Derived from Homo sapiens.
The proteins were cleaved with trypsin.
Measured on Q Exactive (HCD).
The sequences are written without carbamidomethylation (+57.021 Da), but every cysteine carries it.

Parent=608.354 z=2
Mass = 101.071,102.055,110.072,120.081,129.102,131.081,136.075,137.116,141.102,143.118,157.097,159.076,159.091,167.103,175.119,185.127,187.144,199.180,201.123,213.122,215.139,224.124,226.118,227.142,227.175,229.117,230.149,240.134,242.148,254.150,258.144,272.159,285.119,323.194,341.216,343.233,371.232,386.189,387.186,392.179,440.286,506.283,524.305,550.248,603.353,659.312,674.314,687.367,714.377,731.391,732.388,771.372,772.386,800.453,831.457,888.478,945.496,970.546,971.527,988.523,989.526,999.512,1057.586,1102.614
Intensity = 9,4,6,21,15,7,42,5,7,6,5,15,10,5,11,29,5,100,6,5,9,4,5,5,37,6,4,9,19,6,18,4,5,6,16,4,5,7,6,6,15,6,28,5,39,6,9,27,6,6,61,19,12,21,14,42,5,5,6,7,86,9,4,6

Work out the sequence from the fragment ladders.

The neutral mass calculated from the precursor m/z 608.354 and charge 2+ is 1214.693 Da.

y ions, from the C-terminus, starting at water plus a proton (19.018):
y1 185.127: +166.109 = R(+10.01)
y2 242.148: +57.021 = G
y3 341.216: +99.068 = V
y4 440.286: +99.070 = V
y5 603.353: +163.067 = Y
y6 732.388: +129.035 = E
y7 831.457: +99.069 = V
y8 888.478: +57.021 = G
y9 989.526: +101.048 = T
y10 1102.614: +113.088 = L/I
Final y -> MH+: 113.09 = L/I

Calculated mass 1214.690 Da; matched peptide LLTGVEYVVGR[Label:13C(6)15N(4)]. Telling L from I takes more than these masses.

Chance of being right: 99%
Ion assignments: immonium E (102.055); GV-CO internal (129.102); TG-CO internal (131.081); immonium Y (136.075); GV internal (157.097); TG internal (159.076); y1 (185.127); LT-CO internal (187.144); a2 (199.180); VE-CO internal (201.123); LT internal (215.139); b2 (227.175); VE internal (229.117); TGV-H2O internal (240.134); y2 (242.148); LTG-H2O internal (254.150); TGV internal (258.144); LTG internal (272.159); y3 (341.216); TGVE internal (387.186); VEY internal (392.179); y4 (440.286); y5 (603.353); y6-H2O (714.377); y6 (732.388); y7 (831.457); y8 (888.478); y9 (989.526); y10 (1102.614)